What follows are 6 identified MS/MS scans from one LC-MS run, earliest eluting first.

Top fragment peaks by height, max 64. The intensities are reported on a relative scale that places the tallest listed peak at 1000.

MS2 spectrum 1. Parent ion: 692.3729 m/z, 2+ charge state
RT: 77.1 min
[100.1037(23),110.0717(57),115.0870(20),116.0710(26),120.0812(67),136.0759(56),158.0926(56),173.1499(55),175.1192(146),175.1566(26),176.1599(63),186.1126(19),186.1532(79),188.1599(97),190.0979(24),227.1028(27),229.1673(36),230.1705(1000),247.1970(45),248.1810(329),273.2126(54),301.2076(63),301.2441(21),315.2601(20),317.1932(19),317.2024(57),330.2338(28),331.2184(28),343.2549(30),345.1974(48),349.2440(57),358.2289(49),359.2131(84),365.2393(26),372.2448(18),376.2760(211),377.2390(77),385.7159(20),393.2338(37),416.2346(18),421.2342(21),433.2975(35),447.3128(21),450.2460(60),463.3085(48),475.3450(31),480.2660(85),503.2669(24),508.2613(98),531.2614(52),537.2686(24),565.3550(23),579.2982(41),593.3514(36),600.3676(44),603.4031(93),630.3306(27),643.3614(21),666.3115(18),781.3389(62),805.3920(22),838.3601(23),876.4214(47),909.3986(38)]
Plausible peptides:
- (+229.16)-FC(+57.02)EDGAVK(+229.16) [very high]
Modifications: a TMT 6/10/11-plex tag on the N-terminus, carbamidomethylation on C2 and a TMT 6/10/11-plex tag on K8
Chemical formula: C55[13C]8H100N12[15N]2O18S
Calculated mass: 1382.7270 Da
Mass error: +3.1 ppm
Explained intensity: 40%
Cleavages seen: 7 of 7
Fragment matches: 376.2760 = y1; 475.3450 = y2; 603.4031 = y4; 377.2390 = b1; 537.2686 = b2; 666.3115 = b3; 781.3389 = b4; 838.3601 = b5; 909.3986 = b6; 349.2440 = a1; 120.0812 = immonium F; 230.1705 = tag ion

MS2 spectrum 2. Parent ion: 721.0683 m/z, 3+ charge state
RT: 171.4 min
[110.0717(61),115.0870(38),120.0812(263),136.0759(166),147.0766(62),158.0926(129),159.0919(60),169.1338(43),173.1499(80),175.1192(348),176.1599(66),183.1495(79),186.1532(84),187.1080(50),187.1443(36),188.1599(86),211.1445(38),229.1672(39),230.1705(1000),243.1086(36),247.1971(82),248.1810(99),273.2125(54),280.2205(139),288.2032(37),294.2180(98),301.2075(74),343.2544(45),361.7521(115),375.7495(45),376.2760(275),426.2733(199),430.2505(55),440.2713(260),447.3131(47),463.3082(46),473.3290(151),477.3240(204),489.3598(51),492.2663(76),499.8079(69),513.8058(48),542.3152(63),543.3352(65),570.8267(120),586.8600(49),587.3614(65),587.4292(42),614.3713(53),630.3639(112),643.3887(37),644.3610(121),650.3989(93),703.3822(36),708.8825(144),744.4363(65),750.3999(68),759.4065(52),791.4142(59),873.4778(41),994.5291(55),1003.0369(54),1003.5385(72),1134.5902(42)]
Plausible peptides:
- (+229.16)-K(+229.16)YEFGGFETLNQLR as its M+1 isotope [very high]
Modifications: a TMT 6/10/11-plex tag on the N-terminus and a TMT 6/10/11-plex tag on K1
Chemical formula: C94[13C]8H156N22[15N]2O27
Calculated mass: 2159.1781 Da
Explained intensity: 49%
Cleavages seen: 11 of 13
Fragment matches: 175.1192 = y1; 288.2032 = y2; 643.3887 = y5; 744.4363 = y6; 873.4778 = y7; 1134.5902 = y10; 587.4292 = b1; 294.2180 = b1++; 375.7495 = b2++; 440.2713 = b3++; 513.8058 = b4++; 542.3152 = b5++; 570.8267 = b6++; 644.3610 = b7++; 708.8825 = b8++; 759.4065 = b9++; 158.0926 = y1-NH3; 750.3999 = b9-H2O++; 120.0812 = immonium F; 136.0759 = immonium Y; 230.1705 = tag ion

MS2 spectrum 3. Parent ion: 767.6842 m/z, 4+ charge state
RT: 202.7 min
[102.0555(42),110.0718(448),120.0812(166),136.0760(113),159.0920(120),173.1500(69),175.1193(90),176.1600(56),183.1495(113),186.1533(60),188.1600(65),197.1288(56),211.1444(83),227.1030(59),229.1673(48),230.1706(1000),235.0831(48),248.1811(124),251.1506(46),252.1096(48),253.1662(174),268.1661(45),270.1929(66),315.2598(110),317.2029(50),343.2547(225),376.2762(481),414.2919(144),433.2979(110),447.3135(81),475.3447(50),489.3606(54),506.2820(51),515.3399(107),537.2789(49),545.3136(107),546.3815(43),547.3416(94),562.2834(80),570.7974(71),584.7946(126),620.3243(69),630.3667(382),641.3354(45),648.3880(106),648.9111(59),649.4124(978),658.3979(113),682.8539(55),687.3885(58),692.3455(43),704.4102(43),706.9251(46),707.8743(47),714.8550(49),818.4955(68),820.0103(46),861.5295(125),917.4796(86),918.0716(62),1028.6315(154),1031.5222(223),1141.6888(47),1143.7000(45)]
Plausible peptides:
- (+229.16)-LATN(+0.98)GTENHLM(+15.99)LLDLRPLGLTGNK(+229.16) as its M+1 isotope [high]
Modifications: a TMT 6/10/11-plex tag on the N-terminus, deamidation on N4, oxidation on M11 and a TMT 6/10/11-plex tag on K24
Chemical formula: C128[13C]8H230N34[15N]2O41S
Calculated mass: 3065.6949 Da
Explained intensity: 67%
Cleavages seen: 17 of 23
From protein: Serine hydroxymethyltransferase (EMIHUDRAFT_433725, R1DPF5)
Protein's organism: Emiliania huxleyi
Fragment matches: 376.2762 = y1; 547.3416 = y3; 648.3880 = y4; 818.4955 = y6; 1028.6315 = y8; 649.4124 = y10++; 706.9251 = y11++; 820.0103 = y13++; 343.2547 = b1; 414.2919 = b2; 515.3399 = b3; 630.3667 = b4; 687.3885 = b5; 917.4796 = b7; 1031.5222 = b8; 584.7946 = b9++; 641.3354 = b10++; 714.8550 = b11++; 315.2598 = a1; 183.1495 = PL-CO internal; 211.1444 = PL internal; 251.1506 = HL internal; 252.1096 = NH internal; 268.1661 = PLG internal; 270.1929 = LR internal; 102.0555 = immonium E; 110.0718 = immonium H; 230.1706 = tag ion

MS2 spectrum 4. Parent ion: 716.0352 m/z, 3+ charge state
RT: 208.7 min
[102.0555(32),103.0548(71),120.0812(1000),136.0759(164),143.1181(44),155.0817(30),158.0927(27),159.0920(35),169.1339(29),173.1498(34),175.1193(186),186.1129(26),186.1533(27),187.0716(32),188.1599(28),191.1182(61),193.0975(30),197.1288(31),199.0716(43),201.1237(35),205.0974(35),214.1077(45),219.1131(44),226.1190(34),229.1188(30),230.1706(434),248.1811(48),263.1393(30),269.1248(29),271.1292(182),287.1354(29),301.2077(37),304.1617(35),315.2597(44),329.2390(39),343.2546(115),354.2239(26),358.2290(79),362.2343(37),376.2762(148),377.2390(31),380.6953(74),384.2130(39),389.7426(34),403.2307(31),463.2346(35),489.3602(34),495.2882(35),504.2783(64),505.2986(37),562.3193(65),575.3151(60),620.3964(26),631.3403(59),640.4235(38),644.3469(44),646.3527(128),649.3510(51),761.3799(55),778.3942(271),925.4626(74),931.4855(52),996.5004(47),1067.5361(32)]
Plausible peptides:
- (+229.16)-QFGSEFAAFGLDAATVER as its M+1 isotope [very high]
Modifications: a TMT 6/10/11-plex tag on the N-terminus
Chemical formula: C94[13C]4H146N23[15N]O30
Calculated mass: 2144.0741 Da
Explained intensity: 63%
Cleavages seen: 16 of 17
Fragment matches: 175.1193 = y1; 304.1617 = y2; 403.2307 = y3; 504.2783 = y4; 575.3151 = y5; 646.3527 = y6; 761.3799 = y7; 931.4855 = y9; 358.2290 = b1; 505.2986 = b2; 562.3193 = b3; 649.3510 = b4; 778.3942 = b5; 925.4626 = b6; 996.5004 = b7; 1067.5361 = b8; 158.0927 = y1-NH3; 287.1354 = y2-NH3; 631.3403 = b4-H2O; 187.0716 = DA internal; 191.1182 = FA-CO internal; 201.1237 = TV internal; 205.0974 = FG internal; 219.1131 = FA internal; 229.1188 = LD internal; 102.0555 = immonium E; 120.0812 = immonium F; 230.1706 = tag ion

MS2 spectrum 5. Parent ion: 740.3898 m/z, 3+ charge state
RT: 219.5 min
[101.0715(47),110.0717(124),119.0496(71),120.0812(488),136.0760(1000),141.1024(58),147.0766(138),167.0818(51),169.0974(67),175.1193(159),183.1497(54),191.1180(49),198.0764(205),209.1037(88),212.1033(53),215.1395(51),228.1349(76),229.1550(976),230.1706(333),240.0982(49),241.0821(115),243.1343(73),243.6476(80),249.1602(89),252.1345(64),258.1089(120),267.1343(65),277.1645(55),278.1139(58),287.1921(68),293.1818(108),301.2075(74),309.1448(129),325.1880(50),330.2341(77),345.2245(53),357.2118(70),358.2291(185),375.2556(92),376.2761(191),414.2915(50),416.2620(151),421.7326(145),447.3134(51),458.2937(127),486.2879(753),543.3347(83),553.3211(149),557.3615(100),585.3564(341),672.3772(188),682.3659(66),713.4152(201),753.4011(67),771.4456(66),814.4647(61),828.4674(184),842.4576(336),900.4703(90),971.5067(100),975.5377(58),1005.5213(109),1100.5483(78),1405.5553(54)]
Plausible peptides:
- (+229.16)-GAQVQEYIEAFAEHAGLR as its M+1 isotope [very high]
Modifications: a TMT 6/10/11-plex tag on the N-terminus
Chemical formula: C96[13C]4H153N26[15N]O30
Calculated mass: 2217.1381 Da
Explained intensity: 60%
Cleavages seen: 16 of 17
From protein: Flavin-containing monooxygenase (EMIHUDRAFT_413815, R1CZQ0)
Protein's organism: Emiliania huxleyi
Fragment matches: 175.1193 = y1; 345.2245 = y3; 416.2620 = y4; 553.3211 = y5; 277.1645 = y5++; 682.3659 = y6; 753.4011 = y7; 900.4703 = y8; 971.5067 = y9; 1100.5483 = y10; 287.1921 = b1; 358.2291 = b2; 486.2879 = b3; 585.3564 = b4; 713.4152 = b5; 842.4576 = b6; 1005.5213 = b7; 330.2341 = a2; 458.2937 = a3; 557.3615 = a4; 814.4647 = a6; 209.1037 = HA internal; 215.1395 = IE-CO internal; 228.1349 = QV internal; 240.0982 = QE-H2O internal; 243.1343 = IE internal; 258.1089 = QE internal; 101.0715 = immonium Q; 110.0717 = immonium H; 120.0812 = immonium F; 136.0760 = immonium Y; 230.1706 = tag ion

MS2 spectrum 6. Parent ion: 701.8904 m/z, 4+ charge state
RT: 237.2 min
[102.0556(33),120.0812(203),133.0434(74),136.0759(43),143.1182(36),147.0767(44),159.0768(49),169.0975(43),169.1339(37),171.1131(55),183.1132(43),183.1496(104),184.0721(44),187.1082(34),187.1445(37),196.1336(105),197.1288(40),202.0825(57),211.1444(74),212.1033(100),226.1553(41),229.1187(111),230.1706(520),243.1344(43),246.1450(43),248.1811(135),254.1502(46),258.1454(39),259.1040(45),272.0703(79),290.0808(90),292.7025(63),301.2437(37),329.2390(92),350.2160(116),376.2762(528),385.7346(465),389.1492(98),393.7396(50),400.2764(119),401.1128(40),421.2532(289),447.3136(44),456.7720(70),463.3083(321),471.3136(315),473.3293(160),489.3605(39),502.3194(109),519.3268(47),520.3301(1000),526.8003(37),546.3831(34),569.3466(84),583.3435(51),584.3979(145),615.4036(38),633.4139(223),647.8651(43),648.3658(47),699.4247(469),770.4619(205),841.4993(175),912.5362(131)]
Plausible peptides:
- (+229.16)-VAAIDAAAGTLEC(+57.02)EVVNSGLLGSK(+229.16) as its M+1 isotope [very high]
Modifications: a TMT 6/10/11-plex tag on the N-terminus, carbamidomethylation on C13 and a TMT 6/10/11-plex tag on K24
Chemical formula: C115[13C]8H209N29[15N]2O40S
Calculated mass: 2802.5203 Da
Explained intensity: 65%
Cleavages seen: 12 of 23
From protein: Pyruvate kinase (EMIHUDRAFT_70323, R1FQ88)
Protein's organism: Emiliania huxleyi
Fragment matches: 376.2762 = y1; 463.3083 = y2; 520.3301 = y3; 633.4139 = y4; 329.2390 = b1; 400.2764 = b2; 471.3136 = b3; 584.3979 = b4; 699.4247 = b5; 770.4619 = b6; 841.4993 = b7; 912.5362 = b8; 502.3194 = y3-H2O; 615.4036 = y4-H2O; 301.2437 = a1; 143.1182 = GL-CO internal; 159.0768 = GT internal; 171.1131 = GL internal; 184.0721 = NS-H2O internal; 202.0825 = NS internal; 229.1187 = ID internal; 243.1344 = LE internal; 258.1454 = SGL internal; 259.1040 = NSG internal; 272.0703 = EC(+57.02)-H2O internal; 290.0808 = EC(+57.02) internal; 389.1492 = C(+57.02)EV internal; 102.0556 = immonium E; 133.0434 = immonium C(cam); 230.1706 = tag ion

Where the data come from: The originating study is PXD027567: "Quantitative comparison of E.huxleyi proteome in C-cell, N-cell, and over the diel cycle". The sample was sourced from Emiliania huxleyi. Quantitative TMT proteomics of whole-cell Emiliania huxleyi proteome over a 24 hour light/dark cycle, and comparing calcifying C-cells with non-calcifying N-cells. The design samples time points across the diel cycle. The digestion used trypsin. MS instrument: Q Exactive HF | fragmentation: HCD.